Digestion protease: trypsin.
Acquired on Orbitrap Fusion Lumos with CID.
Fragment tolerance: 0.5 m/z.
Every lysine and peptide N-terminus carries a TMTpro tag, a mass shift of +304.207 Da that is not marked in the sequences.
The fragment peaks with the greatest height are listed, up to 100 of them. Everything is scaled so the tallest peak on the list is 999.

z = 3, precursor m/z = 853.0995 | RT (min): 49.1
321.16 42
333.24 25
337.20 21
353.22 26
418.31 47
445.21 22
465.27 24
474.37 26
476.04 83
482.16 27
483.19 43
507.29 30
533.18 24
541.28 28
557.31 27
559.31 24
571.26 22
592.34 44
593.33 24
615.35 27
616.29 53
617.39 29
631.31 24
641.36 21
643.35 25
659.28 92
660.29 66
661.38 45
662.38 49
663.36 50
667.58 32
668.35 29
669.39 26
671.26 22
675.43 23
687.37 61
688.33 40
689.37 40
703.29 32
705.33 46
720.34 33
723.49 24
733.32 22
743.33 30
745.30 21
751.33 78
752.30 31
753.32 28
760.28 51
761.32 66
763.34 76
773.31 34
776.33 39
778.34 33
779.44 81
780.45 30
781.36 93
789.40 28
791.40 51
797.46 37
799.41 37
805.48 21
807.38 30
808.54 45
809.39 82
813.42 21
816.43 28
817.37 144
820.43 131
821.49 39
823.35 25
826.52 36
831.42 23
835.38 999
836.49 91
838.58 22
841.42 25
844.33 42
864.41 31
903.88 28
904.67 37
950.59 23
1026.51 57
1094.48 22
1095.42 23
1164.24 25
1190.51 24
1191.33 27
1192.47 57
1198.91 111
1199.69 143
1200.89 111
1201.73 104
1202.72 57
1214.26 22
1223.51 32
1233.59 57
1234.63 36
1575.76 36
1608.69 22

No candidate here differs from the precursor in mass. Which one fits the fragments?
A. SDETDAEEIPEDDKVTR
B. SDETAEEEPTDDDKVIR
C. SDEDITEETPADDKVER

Option C: SDEDITEETPADDKVER. Per candidate, the matched b and y ions number 6 for A, 5 for B and 16 for C.

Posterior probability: 99%
Ions assigned: 835.38 y4; 950.59 y5; 476.04 y5^2; 1233.59 y8; 903.88 y13^2; 507.29 b2; 751.33 b4; 864.41 b5; 1094.48 b7; 1223.51 b8; 817.37 y4-18; 659.28 y9-17^2 or y9-18^2; 752.30 b4 iso1; 836.49 y4 iso1; 1234.63 y8 iso1